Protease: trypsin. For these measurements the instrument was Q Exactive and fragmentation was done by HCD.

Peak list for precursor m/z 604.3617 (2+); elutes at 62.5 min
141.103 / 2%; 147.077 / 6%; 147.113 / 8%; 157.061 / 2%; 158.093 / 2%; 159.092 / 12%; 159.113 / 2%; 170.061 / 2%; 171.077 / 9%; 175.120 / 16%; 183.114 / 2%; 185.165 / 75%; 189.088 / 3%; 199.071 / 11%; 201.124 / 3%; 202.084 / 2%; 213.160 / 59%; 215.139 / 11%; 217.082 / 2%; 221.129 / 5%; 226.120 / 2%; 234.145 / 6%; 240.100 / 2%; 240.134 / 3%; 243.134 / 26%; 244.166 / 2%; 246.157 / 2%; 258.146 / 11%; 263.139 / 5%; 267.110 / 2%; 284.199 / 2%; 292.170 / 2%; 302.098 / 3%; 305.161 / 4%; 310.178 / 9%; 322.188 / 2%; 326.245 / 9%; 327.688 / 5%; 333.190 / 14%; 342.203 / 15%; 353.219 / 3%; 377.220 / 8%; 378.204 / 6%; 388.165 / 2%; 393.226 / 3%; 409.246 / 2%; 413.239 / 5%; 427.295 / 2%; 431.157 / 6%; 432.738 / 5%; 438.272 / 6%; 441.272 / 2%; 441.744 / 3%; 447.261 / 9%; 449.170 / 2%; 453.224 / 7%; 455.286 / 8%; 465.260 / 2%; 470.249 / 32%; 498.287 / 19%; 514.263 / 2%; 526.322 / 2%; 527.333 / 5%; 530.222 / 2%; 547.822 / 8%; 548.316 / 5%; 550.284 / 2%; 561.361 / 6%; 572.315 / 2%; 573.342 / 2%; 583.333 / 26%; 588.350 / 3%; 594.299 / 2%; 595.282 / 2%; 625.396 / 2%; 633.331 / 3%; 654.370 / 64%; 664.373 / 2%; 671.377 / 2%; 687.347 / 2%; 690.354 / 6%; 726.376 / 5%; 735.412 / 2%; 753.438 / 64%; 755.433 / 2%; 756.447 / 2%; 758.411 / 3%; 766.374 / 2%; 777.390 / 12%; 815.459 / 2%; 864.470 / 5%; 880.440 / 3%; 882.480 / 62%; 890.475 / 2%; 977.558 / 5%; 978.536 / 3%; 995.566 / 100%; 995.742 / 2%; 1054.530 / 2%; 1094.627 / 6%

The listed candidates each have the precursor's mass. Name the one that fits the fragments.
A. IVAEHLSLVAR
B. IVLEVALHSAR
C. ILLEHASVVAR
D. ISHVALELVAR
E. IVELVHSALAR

B
Tally of matched b and y ions: 9 for A, 21 for B, 4 for C, 5 for D and 13 for E.

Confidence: very high
Matched peaks: y(9) 995.566 | a(2) 185.165 | y(6) 654.370 | y(7) 753.438 | y(8) 882.480 | b(2) 213.160 | y(4) 470.249 | y(5) 583.333 | int(LE) 243.134 | y(9)^2 498.287 | y(1) 175.120 | int(VLE) 342.203 | y(3) 333.190 | int(LE-28) 215.139 | b(3) 326.245 | y(7)^2 377.220 | y(10)^2 547.822 | b(4) 455.286 | y(4)-17 453.224 | y(10) 1094.627 | b(8)^2 438.272 | int(LEVA) 413.239 | y(8)-18^2 432.738 | y(8)-18 864.470 | y(6)^2 327.688 | y(9)-18 977.558 | y(9)-17 978.536 | y(8)^2 441.744 | y(2) 246.157 | y(1)-17 158.093 | y(5)^2 292.170 | int(VAL) 284.199 | b(6) 625.396 | int(ALH) 322.188 | int(VLEV) 441.272 | a(4) 427.295